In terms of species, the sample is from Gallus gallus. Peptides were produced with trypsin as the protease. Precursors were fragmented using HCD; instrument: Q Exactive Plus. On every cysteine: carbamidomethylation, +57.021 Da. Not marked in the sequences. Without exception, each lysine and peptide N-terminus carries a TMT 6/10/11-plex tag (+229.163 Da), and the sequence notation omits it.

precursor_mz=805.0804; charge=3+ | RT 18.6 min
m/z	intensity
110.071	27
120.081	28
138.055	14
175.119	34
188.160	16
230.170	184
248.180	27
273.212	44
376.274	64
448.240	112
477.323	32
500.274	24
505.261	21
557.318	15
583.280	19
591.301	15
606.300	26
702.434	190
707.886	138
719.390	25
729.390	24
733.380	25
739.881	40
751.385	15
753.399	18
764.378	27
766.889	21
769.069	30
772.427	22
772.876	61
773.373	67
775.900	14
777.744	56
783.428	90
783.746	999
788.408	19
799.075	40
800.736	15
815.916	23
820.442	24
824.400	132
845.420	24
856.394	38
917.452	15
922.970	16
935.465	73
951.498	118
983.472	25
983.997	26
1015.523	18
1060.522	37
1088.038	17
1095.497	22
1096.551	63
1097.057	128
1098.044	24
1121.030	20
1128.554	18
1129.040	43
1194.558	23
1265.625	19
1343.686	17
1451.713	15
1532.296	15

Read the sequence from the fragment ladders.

The neutral mass calculated from the precursor m/z 805.0804 and charge 3+ is 2412.219 Da.

With water plus a proton (19.018) as the starting point, the y ladder from the C-terminus reads:
y1 376.274: +357.256 = K(+229.16)
y2 477.323: +101.049 = T
y4 702.434: +225.111 = perhaps P + Q (order unknown)
Whole peptide (MH+) minus the last y ion: 1710.79 = an unresolved gap

b ladder from the N-terminus, baseline proton = 1.007:
b 448.240: +447.233 = perhaps A + M(+15.99), or M + S, after taking off the terminal +229.16 (order unknown)
b 505.261: +57.021 = G
b 606.300: +101.039 = T
b 719.390: +113.090 = L/I
b 820.442: +101.052 = T
b 935.465: +115.023 = D
b 1095.497: +160.032 = C(+57.02)
b 1194.558: +99.061 = V

Given the precursor mass, the b ion at 1194.558 and the y ion at 702.434 break bonds that are 517.24 apart: an unresolved gap

The steps fix <gap 447.233>GTLTDCV<gap 517.24><gap 225.111>TK, where a mass stands for residues that they leave open. Each L may be isoleucine.

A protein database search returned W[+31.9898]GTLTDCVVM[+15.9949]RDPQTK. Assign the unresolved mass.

447.233 = [+229.1629]-W[+31.9898] (calculated 447.232)
517.24 = VM[+15.9949]RD (calculated 517.232)
225.111 = PQ (calculated 225.111)
Whole peptide: calculated 2412.218 Da, measured 2412.219.

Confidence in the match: good, 90%
Fragment annotation: y1 = 376.274, y2 = 477.323, y4 = 702.434, y10++ = 739.881, b1 = 448.240, b2 = 505.261, b3 = 606.300, b4 = 719.390, b5 = 820.442, b6 = 935.465, b7 = 1095.497, b8 = 1194.558, b12++ = 856.394, y10-CH4SO++ = 707.886, b6-H2O = 917.452, prec-CH4SO+++ = 783.746, prec-H2O+++ = 799.075, tag ion = 230.170